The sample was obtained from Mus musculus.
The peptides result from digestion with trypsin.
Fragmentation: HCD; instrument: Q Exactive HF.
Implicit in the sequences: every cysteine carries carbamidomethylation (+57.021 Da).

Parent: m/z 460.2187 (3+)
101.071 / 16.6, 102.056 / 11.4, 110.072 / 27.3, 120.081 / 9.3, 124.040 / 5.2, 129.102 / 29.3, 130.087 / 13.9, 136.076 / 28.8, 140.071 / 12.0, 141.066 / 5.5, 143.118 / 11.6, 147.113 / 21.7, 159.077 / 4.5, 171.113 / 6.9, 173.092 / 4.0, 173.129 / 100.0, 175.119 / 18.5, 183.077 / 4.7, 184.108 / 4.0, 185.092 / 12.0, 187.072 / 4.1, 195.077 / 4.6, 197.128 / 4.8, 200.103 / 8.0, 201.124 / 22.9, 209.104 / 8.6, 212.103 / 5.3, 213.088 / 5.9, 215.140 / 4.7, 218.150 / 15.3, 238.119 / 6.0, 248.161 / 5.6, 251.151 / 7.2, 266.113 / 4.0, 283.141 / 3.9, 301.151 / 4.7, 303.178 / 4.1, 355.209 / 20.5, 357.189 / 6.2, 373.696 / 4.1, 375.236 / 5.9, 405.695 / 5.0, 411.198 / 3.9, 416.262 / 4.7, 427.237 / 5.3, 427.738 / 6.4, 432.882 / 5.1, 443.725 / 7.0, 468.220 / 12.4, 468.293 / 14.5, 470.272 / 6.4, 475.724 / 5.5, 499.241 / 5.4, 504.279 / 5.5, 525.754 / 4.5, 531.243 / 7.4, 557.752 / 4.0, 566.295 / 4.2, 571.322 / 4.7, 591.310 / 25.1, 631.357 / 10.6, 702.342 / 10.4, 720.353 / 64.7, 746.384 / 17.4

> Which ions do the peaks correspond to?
[(101.071, "a1"), (110.072, "imm. H"), (129.102, "y1-H2O"), (130.087, "y1-NH3"), (136.076, "imm. Y"), (147.113, "y1"), (201.124, "y2-NH3"), (212.103, "b2-H2O"), (213.088, "b2-NH3"), (218.150, "y2"), (283.141, "b3-H2O"), (301.151, "b3"), (355.209, "y3"), (373.696, "y6++"), (411.198, "b4-H2O"), (443.725, "y8-CH4SO++"), (468.220, "b5-H2O"), (468.293, "y4"), (475.724, "y8++"), (531.243, "y9-NH3++"), (631.357, "y5"), (746.384, "y6")]

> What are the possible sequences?
QTAQGM[+15.9949]DYLHAK
Probability: 99%
Alternative assignments: -

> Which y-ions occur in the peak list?
y1, y2, y3, y4, y5, y6 and y8.

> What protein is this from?
Serine/threonine-protein kinase A-Raf (Araf, P04627), residues 410 to 421; the same sequence is also encoded elsewhere (other genes: 2).

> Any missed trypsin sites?
No, none.

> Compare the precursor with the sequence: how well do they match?
Using the theoretical m/z of 460.2188, one obtains an error of -0.3 ppm.